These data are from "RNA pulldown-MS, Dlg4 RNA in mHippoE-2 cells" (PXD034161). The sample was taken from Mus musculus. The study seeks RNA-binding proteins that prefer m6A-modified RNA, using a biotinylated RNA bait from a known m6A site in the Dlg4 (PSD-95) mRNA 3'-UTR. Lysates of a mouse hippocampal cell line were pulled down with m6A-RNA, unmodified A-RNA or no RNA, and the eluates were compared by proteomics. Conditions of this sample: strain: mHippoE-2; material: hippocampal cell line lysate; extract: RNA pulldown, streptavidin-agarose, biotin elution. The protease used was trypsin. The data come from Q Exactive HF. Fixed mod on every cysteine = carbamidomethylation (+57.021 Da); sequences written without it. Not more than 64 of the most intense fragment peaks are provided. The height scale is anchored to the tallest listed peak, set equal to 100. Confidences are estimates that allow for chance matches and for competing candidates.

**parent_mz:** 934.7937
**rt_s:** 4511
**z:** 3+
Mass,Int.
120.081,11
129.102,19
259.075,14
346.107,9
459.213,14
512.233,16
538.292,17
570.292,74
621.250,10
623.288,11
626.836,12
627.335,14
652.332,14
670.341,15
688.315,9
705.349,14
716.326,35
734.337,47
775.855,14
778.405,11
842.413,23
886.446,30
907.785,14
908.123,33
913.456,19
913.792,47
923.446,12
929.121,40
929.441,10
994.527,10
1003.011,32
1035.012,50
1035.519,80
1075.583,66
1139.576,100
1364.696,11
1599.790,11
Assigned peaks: 459.213 y3 +HM(ox)R; 705.349 y5 +FV; 842.413 y6 +H; 1139.576 y9 +PSL; 570.292 y9++; 626.836 y10++ +L; 886.446 y15++; 1035.012 y18++ +PEA; 621.250 b5; 734.337 b6 +L; 623.288 b11++; 775.855 b14++ +FGT; 688.315 y5-NH3; 778.405 y6-CH4SO; 1075.583 y9-CH4SO; 538.292 y9-CH4SO++; 913.456 y16-NH3++; 1003.011 y18-CH4SO++; 259.075 b2-H2O; 346.107 b3-H2O; 670.341 b6-CH4SO; 716.326 b6-H2O; 1599.790 b15-CH4SO; 929.121 prec-NH3+++; 512.233 internal PEAVD; 120.081 immonium F; 627.335 y10++ M+1; 1035.519 y18++ M+1
Candidate sequences:
* EM(ox)SEKLPEAVDFGTLPSLHFVHM(ox)R (confidence 0.90)
Modifications: oxidation on M2 and oxidation on M23
Calculated mass: 2801.3517 Da
Precursor error: +2.7 ppm
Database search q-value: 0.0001
Taxon: Mus musculus